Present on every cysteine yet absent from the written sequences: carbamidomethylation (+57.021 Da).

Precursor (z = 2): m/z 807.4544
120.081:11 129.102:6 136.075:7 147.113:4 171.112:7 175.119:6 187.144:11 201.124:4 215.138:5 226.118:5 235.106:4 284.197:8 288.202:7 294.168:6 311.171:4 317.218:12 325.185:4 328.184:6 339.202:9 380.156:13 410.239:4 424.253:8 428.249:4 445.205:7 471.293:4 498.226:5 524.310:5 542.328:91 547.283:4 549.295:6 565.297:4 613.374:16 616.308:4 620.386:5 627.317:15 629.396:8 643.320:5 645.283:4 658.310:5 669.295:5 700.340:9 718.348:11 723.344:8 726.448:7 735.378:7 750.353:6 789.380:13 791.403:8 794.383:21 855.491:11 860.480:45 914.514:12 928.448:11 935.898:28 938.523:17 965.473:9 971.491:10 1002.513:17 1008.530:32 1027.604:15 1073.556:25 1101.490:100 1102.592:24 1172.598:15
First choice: VALASVAM[Oxidation]ELAPQLGK
Probability: 0.90
Calculated mass: 1612.8858 Da; Mass error: +5.2 ppm; Matched intensity: 26%; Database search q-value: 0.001; Protein match: TOG domain-containing protein (PPAR00522_LOCUS3830, A0A7S0Y9B7); Protein positions: 340-355; Precursor neutral mass: 1612.894 Da; Order not shown by the fragments: V1-A2, A4-V6, A7-M8, L10-A11, P12-Q13, L14-G15
Ions assigned: y1+ at 147.113; y3+ at 317.218; y5+ at 542.328; y7+ at 726.448; y8+ at 855.491; y8++ at 428.249; y10+ at 1073.556; b2+ at 171.112; b3+ at 284.197; y1-H2O+ at 129.102; y9-CH4SO+ at 938.523; b5-H2O+ at 424.253; int PQL at 339.202; int LAPQ at 410.239

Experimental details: organism=Polytomella sp. SAG 198.80. Recorded for this sample: strain: SAG 198.80; material: cells; medium: HBP medium with butyrate (1 gC/L); time: exponential growth phase. Protease for the digest: trypsin. The data come from Q Exactive HF.